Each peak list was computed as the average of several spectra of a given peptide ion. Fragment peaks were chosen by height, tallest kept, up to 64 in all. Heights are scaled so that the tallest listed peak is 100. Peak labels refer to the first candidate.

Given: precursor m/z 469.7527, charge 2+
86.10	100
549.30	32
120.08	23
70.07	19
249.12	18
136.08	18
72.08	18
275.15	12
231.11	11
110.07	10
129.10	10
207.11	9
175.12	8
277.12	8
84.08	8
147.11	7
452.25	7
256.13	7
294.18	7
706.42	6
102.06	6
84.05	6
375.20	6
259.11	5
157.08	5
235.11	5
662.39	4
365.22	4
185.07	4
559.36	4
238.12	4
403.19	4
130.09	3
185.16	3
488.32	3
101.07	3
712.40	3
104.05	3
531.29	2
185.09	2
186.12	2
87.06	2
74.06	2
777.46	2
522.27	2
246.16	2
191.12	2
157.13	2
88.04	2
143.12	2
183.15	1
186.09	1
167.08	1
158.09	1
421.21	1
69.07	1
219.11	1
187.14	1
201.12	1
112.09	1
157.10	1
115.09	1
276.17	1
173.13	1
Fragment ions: 70.07: imm P | 84.05: imm E-H2O | 84.08: imm K-NH3 | 86.10: imm L/I | 102.06: a1 | 120.08: imm F | 129.10: y1-H2O | 130.09: y1-NH3 | 147.11: y1 | 157.10: internal PS-CO | 167.08: internal PS-H2O | 185.09: internal PS | 191.12: internal AF-CO | 219.11: internal AF | 238.12: internal PSA-H2O | 249.12: a2 | 256.13: internal PSA | 259.11: b2-H2O | 275.15: y5++ | 276.17: y2-H2O | 277.12: b2 | 294.18: y2 | 365.22: y3 | 403.19: internal PSAF | 452.25: y4 | 531.29: y5-H2O | 549.30: y5 | 662.39: y6
Ranking:
1) EFLPSAFK (prob. 99%)
Mods: none
Chemical formula: C46H67N9O12
Monoisotopic mass: 937.4909 Da
Bond coverage: 6 of 7
Order not shown by the fragments: E1-F2

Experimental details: Material from Escherichia coli was analysed. The peptide ions were fragmented by HCD.